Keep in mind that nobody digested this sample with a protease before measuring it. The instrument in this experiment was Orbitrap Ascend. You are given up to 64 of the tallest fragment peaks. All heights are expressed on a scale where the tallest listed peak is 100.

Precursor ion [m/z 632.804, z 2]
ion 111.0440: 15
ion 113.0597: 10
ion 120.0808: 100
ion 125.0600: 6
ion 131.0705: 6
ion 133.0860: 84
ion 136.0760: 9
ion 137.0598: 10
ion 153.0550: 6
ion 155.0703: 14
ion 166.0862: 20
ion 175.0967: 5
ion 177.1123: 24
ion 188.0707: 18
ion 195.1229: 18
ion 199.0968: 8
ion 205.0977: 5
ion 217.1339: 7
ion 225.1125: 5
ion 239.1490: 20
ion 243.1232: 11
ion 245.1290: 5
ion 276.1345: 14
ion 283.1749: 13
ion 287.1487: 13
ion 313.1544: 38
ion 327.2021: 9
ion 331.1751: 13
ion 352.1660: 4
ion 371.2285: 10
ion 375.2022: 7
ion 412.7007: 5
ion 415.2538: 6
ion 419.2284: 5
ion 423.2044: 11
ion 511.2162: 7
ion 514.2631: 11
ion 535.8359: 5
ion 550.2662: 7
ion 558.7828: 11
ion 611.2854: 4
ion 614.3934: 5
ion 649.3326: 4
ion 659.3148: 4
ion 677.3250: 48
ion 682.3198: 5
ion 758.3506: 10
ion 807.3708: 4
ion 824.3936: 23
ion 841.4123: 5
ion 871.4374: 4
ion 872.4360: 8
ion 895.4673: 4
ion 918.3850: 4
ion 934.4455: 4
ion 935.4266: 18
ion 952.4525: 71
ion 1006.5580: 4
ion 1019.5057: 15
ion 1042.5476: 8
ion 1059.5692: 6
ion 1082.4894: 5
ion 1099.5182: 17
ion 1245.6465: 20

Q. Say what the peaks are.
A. y1 +F at 166.0862; y2 +F at 313.1544; b5 at 514.2631; b6 +Y at 677.3250; b7 +F at 824.3936; b7 2+ at 412.7007; b8 +Q at 952.4525; b9 +F at 1099.5182; b9 2+ at 550.2662; y3-H2O at 423.2044; b6-H2O at 659.3148; b7-NH3 at 807.3708; b8-H2O at 934.4455; b8-NH3 at 935.4266; b9-NH3 at 1082.4894; a6 at 649.3326; internal FQ at 276.1345; imm(F) at 120.0808; imm(Y) at 136.0760

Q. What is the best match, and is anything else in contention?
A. KENAAYFQFF [very high]

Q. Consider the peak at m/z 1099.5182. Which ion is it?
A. The signal at m/z 1099.5182 corresponds to b9, namely the first 9 residues (KENAAYFQF), charge 1+.